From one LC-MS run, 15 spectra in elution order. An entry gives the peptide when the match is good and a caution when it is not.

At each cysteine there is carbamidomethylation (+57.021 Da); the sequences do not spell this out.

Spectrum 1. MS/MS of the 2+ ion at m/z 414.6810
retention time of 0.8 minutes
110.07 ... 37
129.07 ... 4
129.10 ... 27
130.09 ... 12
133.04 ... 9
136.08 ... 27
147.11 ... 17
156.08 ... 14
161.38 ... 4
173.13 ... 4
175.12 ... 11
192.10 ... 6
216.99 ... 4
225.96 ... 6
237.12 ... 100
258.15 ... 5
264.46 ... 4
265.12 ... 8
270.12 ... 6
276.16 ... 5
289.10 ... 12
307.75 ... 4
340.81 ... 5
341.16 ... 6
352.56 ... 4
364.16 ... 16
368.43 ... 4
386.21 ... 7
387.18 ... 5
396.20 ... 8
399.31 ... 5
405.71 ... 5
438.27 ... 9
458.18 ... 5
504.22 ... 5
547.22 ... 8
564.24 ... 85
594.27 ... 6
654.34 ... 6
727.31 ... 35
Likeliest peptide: TYCEGAK
Estimated probability: 0.40
Next best: another sequence or form - 0.60
Observed mass: 827.347 Da
Labelled peaks:
- 237.12: a2+
- 564.24: y5+
- 727.31: y6+
- 136.08: imm(Y)
- 129.10: y1-H2O+
- 147.11: y1+
- 364.16: y6++
- 130.09: y1-NH3+
- 133.04: imm(C(cam))
- 547.22: y5-NH3+
- 265.12: b2+
- 386.21: y4-H2O+
- 387.18: y4-NH3+
- 258.15: y3-NH3+
- 129.07: internal GA

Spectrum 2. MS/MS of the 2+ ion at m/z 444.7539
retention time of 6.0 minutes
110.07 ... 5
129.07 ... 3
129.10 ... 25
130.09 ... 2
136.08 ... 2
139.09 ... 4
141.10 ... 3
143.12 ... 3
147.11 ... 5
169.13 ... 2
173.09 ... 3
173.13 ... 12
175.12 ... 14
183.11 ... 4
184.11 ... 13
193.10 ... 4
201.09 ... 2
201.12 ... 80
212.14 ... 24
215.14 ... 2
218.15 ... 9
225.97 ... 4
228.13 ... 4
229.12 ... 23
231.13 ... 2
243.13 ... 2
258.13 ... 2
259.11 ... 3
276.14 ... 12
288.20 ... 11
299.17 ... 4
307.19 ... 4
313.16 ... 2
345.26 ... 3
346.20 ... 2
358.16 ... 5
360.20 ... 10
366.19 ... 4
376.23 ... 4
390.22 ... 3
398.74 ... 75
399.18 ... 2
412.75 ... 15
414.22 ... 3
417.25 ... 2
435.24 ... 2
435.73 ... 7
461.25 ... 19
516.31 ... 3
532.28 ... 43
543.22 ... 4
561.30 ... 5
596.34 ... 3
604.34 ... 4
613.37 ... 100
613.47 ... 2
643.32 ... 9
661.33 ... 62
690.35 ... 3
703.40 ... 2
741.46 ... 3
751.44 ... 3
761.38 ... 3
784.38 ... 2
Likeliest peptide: M[Oxidation]KPVELR
Estimated probability: 0.95
Cleavages seen: 6 of 6 | Observed mass: 887.493 Da
Labelled peaks:
- 613.37: y5+
- 212.14: b2-CH4SO+
- 412.75: parent-CH4SO++
- 175.12: y1+
- 276.14: b2+
- 288.20: y2+
- 307.19: y5++
- 741.46: y6+
- 259.11: b2-NH3+
- 516.31: y4+
- 596.34: y5-NH3+
- 258.13: b2-H2O+
- 417.25: y3+
Probably mixed in: DLEATGQR, 2+, precursor 445.22. Ions: b2+ 229.12, b3+ 358.16, y3+ 360.20, y4+ 461.25, y5+ 532.28, y6+ 661.33

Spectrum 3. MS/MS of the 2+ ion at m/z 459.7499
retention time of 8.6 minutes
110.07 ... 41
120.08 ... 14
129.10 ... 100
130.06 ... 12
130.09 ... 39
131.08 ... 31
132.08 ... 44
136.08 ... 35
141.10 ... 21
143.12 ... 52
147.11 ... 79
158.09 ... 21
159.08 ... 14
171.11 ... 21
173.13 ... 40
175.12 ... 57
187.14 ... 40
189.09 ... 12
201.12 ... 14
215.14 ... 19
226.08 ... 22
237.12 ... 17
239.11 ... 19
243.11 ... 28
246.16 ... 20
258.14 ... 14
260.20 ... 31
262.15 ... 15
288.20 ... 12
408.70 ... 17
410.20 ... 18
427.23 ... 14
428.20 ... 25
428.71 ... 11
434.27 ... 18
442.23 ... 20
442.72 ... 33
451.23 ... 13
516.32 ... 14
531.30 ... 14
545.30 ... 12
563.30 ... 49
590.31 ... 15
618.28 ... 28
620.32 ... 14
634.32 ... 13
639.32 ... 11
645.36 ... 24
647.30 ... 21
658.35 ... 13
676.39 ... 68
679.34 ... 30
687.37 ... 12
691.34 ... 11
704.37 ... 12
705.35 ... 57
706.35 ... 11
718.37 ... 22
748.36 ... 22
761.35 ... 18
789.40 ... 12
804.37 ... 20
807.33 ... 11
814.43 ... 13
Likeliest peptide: NQLESSIK
Estimated probability: 0.75
Next best: another sequence or form - 0.25
Observed mass: 917.485 Da
Labelled peaks:
- 129.10: y1-H2O+
- 147.11: y1+
- 676.39: y6+
- 563.30: y5+
- 130.09: y1-NH3+
- 260.20: y2+
- 243.11: b2+
- 226.08: b2-NH3+
- 451.23: parent-NH3++
- 545.30: y5-H2O+

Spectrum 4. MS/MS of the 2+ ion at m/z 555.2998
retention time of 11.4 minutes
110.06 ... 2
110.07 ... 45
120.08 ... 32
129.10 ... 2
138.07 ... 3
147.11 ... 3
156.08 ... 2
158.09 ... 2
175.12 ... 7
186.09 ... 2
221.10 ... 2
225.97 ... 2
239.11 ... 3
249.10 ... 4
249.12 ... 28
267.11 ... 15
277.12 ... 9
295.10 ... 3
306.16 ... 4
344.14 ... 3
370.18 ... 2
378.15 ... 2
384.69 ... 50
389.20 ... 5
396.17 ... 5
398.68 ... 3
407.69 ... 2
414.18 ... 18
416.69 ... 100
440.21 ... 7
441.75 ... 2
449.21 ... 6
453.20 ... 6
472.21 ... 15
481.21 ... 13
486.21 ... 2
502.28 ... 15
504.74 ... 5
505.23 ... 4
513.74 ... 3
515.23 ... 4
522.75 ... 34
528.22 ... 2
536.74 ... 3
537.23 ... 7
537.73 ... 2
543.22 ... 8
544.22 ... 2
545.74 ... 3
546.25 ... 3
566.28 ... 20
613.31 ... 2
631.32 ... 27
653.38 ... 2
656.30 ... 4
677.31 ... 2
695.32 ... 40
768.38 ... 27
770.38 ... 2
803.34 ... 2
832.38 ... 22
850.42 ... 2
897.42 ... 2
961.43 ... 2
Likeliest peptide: no peptide assigned
Observed mass: 1108.585 Da
A peptide near this m/z would explain some peaks: FEHELM[Oxidation]MR, 2+, precursor 554.75. Ions: y1+ 175.12, b2+ 277.12, y2+ 306.16, b3+ 414.18, y3+ 453.20, b4+ 543.22, y4+ 566.28, y5+ 695.32, b6+ 803.34, y6+ 832.38, y7+ 961.43

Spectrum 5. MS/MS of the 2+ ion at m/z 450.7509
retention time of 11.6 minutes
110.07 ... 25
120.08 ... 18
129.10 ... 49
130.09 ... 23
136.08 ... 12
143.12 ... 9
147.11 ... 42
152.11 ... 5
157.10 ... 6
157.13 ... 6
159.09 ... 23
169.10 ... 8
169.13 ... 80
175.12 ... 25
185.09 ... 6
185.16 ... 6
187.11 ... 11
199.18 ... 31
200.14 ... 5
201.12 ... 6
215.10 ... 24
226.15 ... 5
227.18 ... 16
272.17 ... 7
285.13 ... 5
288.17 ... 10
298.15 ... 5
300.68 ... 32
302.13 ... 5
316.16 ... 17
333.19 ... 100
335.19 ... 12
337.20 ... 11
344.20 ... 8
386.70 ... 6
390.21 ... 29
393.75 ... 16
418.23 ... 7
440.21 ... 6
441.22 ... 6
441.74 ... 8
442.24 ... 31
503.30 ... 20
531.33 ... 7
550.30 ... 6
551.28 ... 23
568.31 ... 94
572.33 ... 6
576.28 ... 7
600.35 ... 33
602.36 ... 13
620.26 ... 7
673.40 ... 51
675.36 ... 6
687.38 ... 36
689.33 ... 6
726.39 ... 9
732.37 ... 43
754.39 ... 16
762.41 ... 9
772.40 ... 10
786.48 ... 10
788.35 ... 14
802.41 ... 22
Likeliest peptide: KPVTCAPK
Estimated probability: 0.35
Next best: another sequence or form - 0.65
Observed mass: 899.487 Da
Labelled peaks:
- 129.10: y1-H2O+
- 147.11: y1+
- 442.24: parent-NH3++
- 130.09: y1-NH3+
- 754.39: b7+
- 772.40: y7+
- 726.39: a7+
- 441.74: parent-H2O++
- 576.28: y5+
- 675.36: y6+
- 386.70: y7++
- 226.15: b2+

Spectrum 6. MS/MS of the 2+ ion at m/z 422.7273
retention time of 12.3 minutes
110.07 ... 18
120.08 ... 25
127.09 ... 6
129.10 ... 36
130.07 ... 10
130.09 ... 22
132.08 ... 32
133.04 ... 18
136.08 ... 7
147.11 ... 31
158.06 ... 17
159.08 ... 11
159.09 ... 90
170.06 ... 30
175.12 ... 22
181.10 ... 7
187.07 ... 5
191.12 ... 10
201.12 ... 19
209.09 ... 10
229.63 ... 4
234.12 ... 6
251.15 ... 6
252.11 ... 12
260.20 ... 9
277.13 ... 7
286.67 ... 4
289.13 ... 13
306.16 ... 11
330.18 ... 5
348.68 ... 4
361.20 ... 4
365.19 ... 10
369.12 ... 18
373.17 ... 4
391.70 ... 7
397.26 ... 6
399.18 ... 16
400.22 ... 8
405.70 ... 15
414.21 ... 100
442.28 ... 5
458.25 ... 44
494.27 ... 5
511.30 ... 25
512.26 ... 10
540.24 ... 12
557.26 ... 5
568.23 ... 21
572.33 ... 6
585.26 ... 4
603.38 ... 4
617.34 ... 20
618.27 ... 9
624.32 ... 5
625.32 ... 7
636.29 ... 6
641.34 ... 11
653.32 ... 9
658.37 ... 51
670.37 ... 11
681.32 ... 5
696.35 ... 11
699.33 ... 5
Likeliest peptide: unassigned
Observed mass: 843.440 Da

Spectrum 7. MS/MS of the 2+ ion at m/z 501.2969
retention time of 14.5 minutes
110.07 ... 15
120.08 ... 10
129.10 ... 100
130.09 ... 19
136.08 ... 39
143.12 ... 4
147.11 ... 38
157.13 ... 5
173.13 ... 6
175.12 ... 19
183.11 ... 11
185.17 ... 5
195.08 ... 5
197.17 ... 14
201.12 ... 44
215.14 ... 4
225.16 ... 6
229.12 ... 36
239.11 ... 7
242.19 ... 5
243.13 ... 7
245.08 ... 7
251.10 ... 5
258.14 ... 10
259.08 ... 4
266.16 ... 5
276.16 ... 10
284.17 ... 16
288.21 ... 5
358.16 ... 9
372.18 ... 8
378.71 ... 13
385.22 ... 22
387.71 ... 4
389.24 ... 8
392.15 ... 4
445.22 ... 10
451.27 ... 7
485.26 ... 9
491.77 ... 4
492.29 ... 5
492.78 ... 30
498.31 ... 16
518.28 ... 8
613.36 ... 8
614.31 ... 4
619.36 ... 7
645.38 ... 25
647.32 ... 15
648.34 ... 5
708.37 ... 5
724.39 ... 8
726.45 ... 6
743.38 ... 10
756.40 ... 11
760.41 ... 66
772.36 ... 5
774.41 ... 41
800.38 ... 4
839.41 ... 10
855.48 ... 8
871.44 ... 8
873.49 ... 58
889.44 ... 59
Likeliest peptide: KLLEEIEK
Estimated probability: 0.95
Cleavages seen: 7 of 7 | Observed mass: 1000.579 Da
Labelled peaks:
- 129.10: y1-H2O+
- 760.41: y6+
- 873.49: y7+
- 147.11: y1+
- 492.78: parent-NH3++
- 130.09: y1-NH3+
- 647.32: y5+
- 258.14: y2-H2O+
- 743.38: y6-NH3+
- 276.16: y2+
- 485.26: internal LLEE
- 372.18: internal LEE
- 613.36: b5+
- 855.48: b7+
- 518.28: y4+
- 389.24: y3+
- 726.45: b6+
- 225.16: b2-NH3+
- 242.19: b2+
- 492.29: parent-H2O++
Probably mixed in: LDEFITHK, 2+, precursor 501.77. Ions: b2+ 229.12, y2+ 284.17, b3+ 358.16, y3+ 385.22, y4+ 498.31, y5+ 645.38, y6+ 774.41, y7+ 889.44

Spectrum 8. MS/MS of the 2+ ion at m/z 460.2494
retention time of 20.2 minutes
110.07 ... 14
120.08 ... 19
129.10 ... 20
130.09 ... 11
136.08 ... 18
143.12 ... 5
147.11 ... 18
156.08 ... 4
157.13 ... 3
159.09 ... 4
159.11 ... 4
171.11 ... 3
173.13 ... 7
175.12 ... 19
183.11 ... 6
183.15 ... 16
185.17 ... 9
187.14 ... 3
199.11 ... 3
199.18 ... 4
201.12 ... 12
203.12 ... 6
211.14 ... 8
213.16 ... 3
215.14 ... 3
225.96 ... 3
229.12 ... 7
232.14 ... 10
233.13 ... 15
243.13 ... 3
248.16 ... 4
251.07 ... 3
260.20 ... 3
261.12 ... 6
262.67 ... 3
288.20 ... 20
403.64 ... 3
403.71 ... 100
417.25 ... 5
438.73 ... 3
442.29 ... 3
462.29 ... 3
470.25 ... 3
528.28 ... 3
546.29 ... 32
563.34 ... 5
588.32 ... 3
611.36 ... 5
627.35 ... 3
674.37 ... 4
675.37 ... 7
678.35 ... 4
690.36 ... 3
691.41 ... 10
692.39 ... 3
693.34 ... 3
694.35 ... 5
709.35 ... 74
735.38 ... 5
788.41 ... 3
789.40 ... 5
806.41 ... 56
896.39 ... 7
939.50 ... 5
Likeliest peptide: LPYEEIR
Estimated probability: 0.98
Cleavages seen: 6 of 6 | Observed mass: 918.484 Da
Labelled peaks:
- 403.71: y6++
- 709.35: y5+
- 806.41: y6+
- 546.29: y4+
- 288.20: y2+
- 175.12: y1+
- 136.08: imm(Y)
- 183.15: a2+
- 233.13: internal PY-CO
- 211.14: b2+
- 261.12: internal PY
- 417.25: y3+
- 215.14: internal EI-CO
- 528.28: y4-H2O+
- 243.13: internal EI

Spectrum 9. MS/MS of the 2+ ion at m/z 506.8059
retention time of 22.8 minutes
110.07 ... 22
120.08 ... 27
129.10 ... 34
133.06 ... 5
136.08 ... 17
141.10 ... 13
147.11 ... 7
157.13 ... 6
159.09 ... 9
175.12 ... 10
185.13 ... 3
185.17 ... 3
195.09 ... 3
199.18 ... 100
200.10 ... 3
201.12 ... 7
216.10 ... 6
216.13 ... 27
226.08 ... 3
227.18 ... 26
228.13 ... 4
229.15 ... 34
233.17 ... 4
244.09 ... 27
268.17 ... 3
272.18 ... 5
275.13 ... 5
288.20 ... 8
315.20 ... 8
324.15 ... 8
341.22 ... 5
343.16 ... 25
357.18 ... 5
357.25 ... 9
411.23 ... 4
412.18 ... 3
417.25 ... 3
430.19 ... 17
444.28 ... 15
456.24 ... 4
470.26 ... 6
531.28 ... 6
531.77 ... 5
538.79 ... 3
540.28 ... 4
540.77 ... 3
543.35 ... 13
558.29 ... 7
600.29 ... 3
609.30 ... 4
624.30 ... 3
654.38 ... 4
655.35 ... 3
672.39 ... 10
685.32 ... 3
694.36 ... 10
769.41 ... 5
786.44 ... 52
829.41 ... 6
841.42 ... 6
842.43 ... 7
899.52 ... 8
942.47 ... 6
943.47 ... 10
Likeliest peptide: no reliable match
Observed mass: 1011.597 Da

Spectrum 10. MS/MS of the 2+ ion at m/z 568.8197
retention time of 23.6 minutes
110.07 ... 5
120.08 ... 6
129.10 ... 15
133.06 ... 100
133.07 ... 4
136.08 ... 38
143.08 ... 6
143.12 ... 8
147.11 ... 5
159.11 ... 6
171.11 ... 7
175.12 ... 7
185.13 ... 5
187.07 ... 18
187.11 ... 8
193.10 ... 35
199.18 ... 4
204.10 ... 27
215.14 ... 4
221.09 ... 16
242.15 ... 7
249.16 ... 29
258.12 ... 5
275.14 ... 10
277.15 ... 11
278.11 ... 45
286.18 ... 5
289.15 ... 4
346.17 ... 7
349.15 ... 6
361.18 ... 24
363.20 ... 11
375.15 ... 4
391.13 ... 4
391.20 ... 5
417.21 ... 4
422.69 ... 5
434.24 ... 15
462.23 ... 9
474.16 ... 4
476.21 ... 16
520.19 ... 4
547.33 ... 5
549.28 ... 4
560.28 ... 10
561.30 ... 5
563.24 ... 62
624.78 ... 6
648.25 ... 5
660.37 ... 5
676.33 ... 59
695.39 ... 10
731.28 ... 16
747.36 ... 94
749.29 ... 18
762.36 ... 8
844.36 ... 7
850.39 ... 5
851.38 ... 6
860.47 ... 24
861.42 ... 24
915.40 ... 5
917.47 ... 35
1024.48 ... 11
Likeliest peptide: no confident match
Observed mass: 1135.625 Da

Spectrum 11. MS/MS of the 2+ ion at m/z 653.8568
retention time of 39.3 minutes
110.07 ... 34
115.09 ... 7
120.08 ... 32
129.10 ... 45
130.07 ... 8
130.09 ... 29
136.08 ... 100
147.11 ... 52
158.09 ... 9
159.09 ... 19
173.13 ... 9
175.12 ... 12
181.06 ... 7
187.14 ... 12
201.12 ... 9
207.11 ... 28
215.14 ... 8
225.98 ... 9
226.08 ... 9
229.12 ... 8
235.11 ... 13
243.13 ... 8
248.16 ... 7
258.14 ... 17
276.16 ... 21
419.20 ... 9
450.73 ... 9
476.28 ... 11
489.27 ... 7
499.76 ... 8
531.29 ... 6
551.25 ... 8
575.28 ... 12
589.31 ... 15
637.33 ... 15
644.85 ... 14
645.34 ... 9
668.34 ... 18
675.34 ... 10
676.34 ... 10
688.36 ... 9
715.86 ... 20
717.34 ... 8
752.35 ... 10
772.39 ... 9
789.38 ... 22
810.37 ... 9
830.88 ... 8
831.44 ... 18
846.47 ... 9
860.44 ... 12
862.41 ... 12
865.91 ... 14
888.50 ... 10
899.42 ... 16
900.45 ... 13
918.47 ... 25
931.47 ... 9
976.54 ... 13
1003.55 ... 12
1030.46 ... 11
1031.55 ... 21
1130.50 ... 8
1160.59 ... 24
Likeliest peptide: RFDAVIESLEK
Estimated probability: 0.90
Cleavages seen: 6 of 10 | Observed mass: 1305.699 Da
Labelled peaks:
- 147.11: y1+
- 129.10: y1-H2O+
- 120.08: imm(F)
- 130.09: y1-NH3+
- 918.47: b8+
- 1160.59: b10+
- 276.16: y2+
- 1031.55: b9+
- 831.44: b7+
- 258.14: y2-H2O+
- 589.31: b5+
- 644.85: parent-H2O++
- 900.45: b8-H2O+
- 1003.55: a9+
- 476.28: y4+
- 888.50: y8+
- 645.34: parent-NH3++
- 419.20: b3+
- 450.73: b8-H2O++

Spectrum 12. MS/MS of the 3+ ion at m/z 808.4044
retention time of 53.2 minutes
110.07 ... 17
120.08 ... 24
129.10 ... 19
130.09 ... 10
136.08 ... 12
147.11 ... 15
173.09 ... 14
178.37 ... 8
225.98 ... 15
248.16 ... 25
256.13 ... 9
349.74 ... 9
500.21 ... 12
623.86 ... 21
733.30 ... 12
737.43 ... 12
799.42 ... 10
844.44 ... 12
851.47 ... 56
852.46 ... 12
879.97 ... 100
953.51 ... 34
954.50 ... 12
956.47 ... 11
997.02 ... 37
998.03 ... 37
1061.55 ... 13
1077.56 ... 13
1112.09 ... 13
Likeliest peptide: EATESFGPGSVDYRPVAIALDTK
Estimated probability: 0.90
Cleavages seen: 9 of 22 | Observed mass: 2422.191 Da
Labelled peaks:
- 879.97: y17++
- 851.47: y16++
- 997.02: y19++
- 953.51: y18++
- 248.16: y2+
- 120.08: imm(F)
- 623.86: y11++
- 129.10: y1-H2O+
- 147.11: y1+
- 173.09: a2+
- 1112.09: y21++
- 1061.55: y20++
- 500.21: b5-H2O+
- 136.08: imm(Y)
- 130.09: y1-NH3+

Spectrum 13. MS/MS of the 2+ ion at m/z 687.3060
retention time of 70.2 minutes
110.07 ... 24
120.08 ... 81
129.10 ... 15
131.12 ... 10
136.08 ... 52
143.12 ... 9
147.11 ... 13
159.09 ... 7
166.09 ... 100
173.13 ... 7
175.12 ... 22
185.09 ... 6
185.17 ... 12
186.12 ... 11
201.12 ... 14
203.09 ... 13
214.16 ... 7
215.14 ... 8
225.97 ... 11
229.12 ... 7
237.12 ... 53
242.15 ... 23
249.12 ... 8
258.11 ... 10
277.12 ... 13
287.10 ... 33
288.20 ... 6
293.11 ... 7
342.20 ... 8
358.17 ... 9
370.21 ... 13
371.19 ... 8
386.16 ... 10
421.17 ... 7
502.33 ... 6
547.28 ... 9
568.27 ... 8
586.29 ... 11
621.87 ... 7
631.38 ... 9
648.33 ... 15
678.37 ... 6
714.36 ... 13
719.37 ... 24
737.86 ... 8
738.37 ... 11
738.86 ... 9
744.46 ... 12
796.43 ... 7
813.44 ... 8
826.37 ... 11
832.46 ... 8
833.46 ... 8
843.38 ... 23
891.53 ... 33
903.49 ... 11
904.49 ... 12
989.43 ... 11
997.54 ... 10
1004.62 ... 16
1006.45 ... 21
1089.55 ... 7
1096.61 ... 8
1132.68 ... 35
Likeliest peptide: no confident match
Observed mass: 1372.597 Da

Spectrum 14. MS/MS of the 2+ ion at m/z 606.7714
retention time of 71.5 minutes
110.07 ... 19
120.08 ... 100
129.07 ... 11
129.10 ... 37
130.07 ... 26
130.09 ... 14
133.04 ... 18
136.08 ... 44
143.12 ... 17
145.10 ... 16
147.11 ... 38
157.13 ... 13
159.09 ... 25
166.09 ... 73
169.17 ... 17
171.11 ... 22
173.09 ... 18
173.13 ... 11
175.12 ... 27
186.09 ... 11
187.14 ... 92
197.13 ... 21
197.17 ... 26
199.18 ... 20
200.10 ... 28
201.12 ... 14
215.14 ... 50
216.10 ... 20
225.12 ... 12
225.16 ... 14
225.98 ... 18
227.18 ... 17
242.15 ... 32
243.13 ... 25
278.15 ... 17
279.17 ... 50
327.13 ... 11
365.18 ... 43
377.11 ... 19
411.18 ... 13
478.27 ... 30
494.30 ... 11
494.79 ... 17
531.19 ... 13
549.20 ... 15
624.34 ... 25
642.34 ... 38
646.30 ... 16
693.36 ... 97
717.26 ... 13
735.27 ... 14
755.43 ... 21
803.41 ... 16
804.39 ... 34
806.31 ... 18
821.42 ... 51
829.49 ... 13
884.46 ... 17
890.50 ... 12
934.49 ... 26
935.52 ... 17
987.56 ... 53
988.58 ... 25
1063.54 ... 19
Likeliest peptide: no confident match
Observed mass: 1211.528 Da

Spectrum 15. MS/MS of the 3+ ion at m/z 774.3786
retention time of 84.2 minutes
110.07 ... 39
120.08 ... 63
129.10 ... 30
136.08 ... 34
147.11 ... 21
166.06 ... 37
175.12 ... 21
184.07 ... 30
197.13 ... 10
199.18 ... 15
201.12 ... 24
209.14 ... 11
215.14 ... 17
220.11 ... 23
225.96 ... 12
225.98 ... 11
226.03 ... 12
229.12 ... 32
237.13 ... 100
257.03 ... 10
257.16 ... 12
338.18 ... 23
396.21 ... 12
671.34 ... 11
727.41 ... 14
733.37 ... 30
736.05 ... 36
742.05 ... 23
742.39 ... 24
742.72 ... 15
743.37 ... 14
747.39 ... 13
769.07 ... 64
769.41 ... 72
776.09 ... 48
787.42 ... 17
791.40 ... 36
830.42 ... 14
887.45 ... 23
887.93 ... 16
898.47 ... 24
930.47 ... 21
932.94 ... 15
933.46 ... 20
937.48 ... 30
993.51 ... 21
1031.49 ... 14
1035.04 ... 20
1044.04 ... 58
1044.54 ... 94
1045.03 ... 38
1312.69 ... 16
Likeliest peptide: no peptide assigned
Observed mass: 2320.114 Da

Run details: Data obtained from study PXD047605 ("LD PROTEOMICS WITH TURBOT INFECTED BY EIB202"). The analysed material came from Scophthalmus maximus. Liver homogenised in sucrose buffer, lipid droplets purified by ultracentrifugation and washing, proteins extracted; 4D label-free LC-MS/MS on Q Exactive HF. Recorded for this sample: material: liver lipid droplets; time: 48 hours post-injection; treatment: PBS injection (control). The sample was digested using trypsin. Precursors were fragmented using HCD; instrument: Q Exactive HF.